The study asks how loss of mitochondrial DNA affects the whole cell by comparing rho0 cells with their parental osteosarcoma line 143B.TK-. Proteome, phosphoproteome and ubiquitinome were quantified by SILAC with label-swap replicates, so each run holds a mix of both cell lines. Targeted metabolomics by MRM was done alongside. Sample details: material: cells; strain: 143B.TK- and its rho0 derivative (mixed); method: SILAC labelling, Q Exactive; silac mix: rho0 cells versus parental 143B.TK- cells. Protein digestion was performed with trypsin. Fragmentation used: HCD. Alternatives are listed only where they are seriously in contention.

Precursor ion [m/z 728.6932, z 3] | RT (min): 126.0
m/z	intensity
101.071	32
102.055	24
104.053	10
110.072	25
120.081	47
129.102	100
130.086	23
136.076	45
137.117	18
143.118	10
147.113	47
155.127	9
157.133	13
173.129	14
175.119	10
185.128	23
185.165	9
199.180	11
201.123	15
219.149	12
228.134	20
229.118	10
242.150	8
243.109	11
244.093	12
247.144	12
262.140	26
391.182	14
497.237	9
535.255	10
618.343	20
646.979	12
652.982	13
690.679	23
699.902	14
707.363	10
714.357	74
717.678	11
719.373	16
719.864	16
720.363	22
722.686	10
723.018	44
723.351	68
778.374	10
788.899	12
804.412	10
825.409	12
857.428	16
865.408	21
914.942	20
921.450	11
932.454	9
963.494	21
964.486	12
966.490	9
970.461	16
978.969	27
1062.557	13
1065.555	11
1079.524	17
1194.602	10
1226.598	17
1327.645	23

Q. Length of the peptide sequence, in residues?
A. Number of residues: 18.

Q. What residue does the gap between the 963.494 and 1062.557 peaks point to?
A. The gap is 99.063, which matches valine (V), residue mass 99.068.

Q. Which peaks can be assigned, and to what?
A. 101.071 is Imm-Q, 102.055 is Imm-E, 104.053 is Imm-M, 110.072 is Imm-H, 129.102 is y_1-H2O, 130.086 is y_1-NH3, 147.113 is y_1, 228.134 is b_2, 497.237 is y_8^2, 535.255 is y_4, 652.982 is y_16^3, 690.679 is y_17^3, 722.686 is p-H2O^3, 723.018 is p-NH3^3, 723.351 is y_12-H2O^2, 778.374 is y_6, 788.899 is y_13^2, 825.409 is b_14^2, 857.428 is y_14^2, 865.408 is y_7, 914.942 is y_15^2, 963.494 is b_8, 970.461 is y_16-NH3^2, 978.969 is y_16^2, 1062.557 is b_9

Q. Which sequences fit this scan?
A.
1) (carb)-AIQDHLLEVEQSKDQMEK (confident)